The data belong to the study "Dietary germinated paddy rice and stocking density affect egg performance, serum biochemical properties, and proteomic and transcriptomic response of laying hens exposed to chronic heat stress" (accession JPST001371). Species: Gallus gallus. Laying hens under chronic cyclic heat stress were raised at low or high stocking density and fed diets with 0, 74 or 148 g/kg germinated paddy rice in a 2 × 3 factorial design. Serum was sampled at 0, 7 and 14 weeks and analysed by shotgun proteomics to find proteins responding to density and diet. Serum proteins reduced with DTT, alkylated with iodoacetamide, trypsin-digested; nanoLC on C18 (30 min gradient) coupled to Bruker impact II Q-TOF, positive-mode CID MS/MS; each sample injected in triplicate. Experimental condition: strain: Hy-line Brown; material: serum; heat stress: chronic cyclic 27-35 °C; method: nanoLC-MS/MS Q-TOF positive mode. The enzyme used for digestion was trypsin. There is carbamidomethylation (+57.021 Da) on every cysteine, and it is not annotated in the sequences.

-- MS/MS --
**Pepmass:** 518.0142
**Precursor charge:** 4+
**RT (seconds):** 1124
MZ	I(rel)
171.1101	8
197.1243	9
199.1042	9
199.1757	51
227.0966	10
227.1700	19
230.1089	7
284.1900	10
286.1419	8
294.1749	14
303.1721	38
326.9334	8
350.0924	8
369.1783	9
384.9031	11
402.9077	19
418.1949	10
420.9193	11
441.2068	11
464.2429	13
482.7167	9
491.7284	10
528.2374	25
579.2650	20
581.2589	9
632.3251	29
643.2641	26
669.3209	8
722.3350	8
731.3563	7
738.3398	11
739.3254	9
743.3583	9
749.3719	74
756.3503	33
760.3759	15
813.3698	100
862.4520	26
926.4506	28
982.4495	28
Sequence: QTRPDASPELLTQLTDQR
Probability: 90%
PTMs: none
Precursor error: -13.1 ppm
Intensity explained: 32%
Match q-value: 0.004
Fragment ions: 230.1089 b2 | 286.1419 y2-NH3 | 303.1721 y2 | 369.1783 b3-NH3 | 418.1949 y3 | 482.7167 b9-H2O^2 | 491.7284 b9^2 | 581.2589 b5-NH3 | 632.3251 y5 | 669.3209 b6 | 738.3398 b7-H2O | 739.3254 b7-NH3 | 743.3583 y6-NH3 | 756.3503 b7 | 760.3759 y6 | 982.4495 b9